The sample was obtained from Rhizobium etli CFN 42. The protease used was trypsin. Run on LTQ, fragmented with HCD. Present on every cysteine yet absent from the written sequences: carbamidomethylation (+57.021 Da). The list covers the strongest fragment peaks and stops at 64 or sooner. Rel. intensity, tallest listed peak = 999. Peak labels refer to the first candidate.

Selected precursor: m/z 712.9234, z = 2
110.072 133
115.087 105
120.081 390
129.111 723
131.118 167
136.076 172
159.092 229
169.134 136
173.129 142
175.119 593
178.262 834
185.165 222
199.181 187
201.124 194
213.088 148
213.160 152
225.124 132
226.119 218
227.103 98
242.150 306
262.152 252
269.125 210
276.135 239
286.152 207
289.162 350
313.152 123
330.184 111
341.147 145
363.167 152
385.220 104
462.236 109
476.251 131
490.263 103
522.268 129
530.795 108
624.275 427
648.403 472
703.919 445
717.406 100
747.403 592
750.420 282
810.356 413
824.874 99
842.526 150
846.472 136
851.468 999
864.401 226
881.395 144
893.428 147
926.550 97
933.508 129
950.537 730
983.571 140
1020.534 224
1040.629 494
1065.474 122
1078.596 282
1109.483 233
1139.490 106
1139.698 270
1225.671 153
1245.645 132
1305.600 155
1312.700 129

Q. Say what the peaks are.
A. 175.119 y1 +R, 717.406 y7, 1040.629 y10 +PII, 1139.698 y11 +V, 648.403 y12^2 +R, 286.152 b2 +ER, 385.220 b3 +V, 926.550 b8, 983.571 b9 +G, 269.125 b2-NH3, 703.919 precursor-H2O^2, 276.135 AFG internal, 120.081 immonium F

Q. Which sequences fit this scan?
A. ERVPIIAFGPGIR - 0.99